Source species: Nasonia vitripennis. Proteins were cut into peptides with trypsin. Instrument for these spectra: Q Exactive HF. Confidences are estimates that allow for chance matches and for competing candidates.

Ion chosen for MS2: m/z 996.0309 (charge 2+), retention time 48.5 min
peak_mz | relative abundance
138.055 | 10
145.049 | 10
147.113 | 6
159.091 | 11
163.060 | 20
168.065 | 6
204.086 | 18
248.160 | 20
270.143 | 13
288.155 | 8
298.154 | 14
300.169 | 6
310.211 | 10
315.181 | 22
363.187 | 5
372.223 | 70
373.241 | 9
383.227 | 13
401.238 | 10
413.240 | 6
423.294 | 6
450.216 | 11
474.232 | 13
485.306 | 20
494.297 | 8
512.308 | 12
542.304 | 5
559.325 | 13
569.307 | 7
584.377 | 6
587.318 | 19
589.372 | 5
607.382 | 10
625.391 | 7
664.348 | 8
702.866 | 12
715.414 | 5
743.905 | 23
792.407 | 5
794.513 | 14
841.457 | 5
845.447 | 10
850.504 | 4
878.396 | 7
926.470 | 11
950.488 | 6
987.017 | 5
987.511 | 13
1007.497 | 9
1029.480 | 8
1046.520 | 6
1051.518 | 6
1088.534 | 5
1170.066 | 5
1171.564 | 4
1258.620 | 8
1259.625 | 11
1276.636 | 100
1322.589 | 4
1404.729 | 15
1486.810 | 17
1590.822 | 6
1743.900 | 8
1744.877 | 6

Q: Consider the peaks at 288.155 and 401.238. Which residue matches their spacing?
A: A gap of 113.083 fits leucine or isoleucine (L/I), residue mass 113.084.

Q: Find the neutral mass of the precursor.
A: The value is 1990.047 Da, the product of (m/z − 1.00728) and 2.

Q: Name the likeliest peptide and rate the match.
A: ISSLWKPQTSAQTLSDTK
Conf.: near certain, 99%

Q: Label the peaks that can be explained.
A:
- 147.113: y(1)
- 248.160: y(2)
- 363.187: y(3)
- 450.216: y(4)
- 664.348: y(6)
- 792.407: y(7)
- 950.488: y(9)
- 1051.518: y(10)
- 1276.636: y(12)
- 1404.729: y(13)
- 702.866: y(13)^2
- 1590.822: y(14)
- 288.155: b(3)
- 401.238: b(4)
- 587.318: b(5)
- 715.414: b(6)
- 1743.900: b(16)
- 845.447: y(8)-18
- 1258.620: y(12)-18
- 1259.625: y(12)-17
- 270.143: b(3)-18
- 383.227: b(4)-18
- 569.307: b(5)-18
- 373.241: a(4)
- 559.325: a(5)
- 987.017: prec-18^2
- 987.511: prec-17^2
- 300.169: int. LW
- 315.181: int. WK
- 474.232: int. SSLW
- 159.091: immonium W

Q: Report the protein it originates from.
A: Ig-like domain-containing protein (A0A7M7QQW0), residues 4280 to 4297; number of other genes with the same peptide: 6.

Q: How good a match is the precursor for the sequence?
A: m/z calculated: 996.0258. Resulting error: +5.1 ppm.